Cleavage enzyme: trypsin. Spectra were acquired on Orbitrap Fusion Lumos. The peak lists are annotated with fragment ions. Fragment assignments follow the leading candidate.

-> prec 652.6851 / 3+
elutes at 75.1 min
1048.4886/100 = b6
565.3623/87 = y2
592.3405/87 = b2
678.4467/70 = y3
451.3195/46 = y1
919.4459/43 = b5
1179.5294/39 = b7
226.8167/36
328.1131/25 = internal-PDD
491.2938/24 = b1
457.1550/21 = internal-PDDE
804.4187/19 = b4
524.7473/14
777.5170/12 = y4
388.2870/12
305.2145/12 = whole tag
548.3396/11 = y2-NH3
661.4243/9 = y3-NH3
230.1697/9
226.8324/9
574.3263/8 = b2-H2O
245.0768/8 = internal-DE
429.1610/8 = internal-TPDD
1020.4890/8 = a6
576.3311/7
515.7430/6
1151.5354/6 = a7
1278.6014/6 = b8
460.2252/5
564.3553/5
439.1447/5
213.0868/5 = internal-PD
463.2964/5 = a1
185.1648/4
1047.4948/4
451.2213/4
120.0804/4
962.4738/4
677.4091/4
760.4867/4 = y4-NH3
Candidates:
* (tmtpro)-WTPDDEMVLNK(tmtpro), very strong, 99%
Monoisotopic mass: 1955.0319 Da; Backbone bonds with an ion: 9 of 10; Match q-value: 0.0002; Precursor neutral mass: 1955.033 Da